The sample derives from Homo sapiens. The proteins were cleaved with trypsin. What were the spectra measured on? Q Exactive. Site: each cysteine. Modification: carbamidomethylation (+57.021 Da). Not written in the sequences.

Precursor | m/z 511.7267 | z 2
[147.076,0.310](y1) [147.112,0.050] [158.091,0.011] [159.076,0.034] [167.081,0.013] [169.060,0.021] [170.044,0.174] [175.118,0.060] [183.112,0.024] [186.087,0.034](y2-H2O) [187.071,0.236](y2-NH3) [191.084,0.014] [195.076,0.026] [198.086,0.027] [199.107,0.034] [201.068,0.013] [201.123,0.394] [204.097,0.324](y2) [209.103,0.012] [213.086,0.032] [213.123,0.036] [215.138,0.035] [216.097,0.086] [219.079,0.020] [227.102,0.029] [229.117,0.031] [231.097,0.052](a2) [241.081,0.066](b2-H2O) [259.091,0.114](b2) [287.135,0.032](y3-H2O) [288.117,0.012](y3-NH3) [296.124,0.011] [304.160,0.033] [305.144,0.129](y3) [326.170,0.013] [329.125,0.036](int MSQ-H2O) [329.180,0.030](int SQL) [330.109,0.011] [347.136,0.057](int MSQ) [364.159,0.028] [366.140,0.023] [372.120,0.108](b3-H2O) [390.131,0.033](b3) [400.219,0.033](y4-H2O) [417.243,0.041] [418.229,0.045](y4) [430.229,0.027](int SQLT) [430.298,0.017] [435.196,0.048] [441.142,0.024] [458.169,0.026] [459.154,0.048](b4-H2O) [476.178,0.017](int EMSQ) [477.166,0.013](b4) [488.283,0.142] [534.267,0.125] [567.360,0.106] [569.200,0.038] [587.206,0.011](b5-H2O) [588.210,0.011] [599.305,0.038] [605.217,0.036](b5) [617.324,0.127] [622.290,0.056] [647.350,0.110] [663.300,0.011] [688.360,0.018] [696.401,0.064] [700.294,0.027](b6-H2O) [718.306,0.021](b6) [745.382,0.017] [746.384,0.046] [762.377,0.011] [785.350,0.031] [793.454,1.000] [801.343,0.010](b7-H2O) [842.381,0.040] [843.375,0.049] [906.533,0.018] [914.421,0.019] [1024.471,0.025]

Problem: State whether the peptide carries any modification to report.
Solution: Modifications to report: none.

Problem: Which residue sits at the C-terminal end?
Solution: The residue is glutamine (Q).

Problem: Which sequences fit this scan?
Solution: {"EEMSQLTGQ": "99%"}

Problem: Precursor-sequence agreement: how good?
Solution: From the calculated m/z, 511.7266, an error of +0.2 ppm follows.

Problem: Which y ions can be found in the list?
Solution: y1, y2, y3 and y4.

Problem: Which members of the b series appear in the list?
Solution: b2, b3, b4, b5 and b6.